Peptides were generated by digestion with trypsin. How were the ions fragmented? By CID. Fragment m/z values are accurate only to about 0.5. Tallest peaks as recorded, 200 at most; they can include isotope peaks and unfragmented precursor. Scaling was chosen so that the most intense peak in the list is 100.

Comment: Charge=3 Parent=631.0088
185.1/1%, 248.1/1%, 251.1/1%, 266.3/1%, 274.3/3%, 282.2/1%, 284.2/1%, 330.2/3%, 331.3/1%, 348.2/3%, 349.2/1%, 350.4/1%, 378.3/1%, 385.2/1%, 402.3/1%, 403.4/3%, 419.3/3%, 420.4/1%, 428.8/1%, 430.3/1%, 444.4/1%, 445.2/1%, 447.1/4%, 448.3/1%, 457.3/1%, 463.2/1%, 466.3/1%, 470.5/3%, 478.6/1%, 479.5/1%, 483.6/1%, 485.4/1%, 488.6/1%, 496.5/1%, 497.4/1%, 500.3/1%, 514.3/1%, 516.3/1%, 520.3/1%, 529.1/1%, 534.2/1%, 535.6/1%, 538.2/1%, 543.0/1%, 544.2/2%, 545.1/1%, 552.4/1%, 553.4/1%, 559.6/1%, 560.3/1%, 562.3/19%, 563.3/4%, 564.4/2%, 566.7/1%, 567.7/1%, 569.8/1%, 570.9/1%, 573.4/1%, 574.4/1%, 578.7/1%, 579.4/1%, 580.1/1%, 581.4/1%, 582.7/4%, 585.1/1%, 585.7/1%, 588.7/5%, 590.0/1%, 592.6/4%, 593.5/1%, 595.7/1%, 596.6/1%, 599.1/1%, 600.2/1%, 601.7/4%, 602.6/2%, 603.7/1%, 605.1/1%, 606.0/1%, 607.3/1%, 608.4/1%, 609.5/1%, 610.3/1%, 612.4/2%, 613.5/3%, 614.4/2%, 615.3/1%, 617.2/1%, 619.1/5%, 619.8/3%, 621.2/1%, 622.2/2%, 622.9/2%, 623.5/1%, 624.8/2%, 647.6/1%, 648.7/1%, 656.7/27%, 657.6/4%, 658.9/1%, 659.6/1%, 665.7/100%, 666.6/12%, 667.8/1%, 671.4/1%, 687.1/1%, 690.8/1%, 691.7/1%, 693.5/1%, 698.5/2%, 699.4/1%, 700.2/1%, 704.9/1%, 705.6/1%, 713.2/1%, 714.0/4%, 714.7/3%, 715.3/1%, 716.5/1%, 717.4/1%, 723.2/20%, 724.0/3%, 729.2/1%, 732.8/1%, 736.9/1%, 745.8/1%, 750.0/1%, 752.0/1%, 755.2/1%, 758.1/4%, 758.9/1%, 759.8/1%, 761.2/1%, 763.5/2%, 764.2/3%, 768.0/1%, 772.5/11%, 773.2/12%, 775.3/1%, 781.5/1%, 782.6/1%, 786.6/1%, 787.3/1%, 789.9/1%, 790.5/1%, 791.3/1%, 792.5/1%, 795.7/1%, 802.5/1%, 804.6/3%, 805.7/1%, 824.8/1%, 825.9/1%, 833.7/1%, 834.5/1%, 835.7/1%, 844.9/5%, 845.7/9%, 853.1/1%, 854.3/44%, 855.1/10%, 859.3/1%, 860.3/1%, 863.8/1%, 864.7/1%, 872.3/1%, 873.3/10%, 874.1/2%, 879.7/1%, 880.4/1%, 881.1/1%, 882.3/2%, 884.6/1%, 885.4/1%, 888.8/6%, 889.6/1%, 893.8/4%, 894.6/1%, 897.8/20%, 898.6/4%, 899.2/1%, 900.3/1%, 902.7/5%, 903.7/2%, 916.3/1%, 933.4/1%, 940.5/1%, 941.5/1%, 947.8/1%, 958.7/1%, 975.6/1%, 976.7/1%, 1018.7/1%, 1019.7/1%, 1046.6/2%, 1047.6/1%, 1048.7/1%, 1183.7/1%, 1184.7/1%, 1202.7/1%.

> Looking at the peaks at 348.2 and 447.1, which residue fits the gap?
With a residue mass of 99.1, valine (V) matches the gap of 98.9.

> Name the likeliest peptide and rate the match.
PSYVDPGTVPRPEIVHK
Confidence: confident

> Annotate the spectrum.
m/z 348.2: b3
m/z 447.1: b4
m/z 448.3: b4 M+1
m/z 562.3: b5
m/z 563.3: b5 M+1
m/z 588.7: y10^2+
m/z 656.7: y12-18^2+ or y12-17^2+
m/z 665.7: y12^2+
m/z 723.2: y13^2+
m/z 763.5: y14-18^2+
m/z 772.5: y14^2+
m/z 804.6: b15^2+
m/z 854.3: y15^2+
m/z 873.3: b16^2+
m/z 897.8: y16^2+

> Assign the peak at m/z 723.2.
Identity of m/z 723.2: y13^2+ - the last 13 residues (DPGTVPRPEIVHK), charge 2+.

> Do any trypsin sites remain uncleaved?
None present.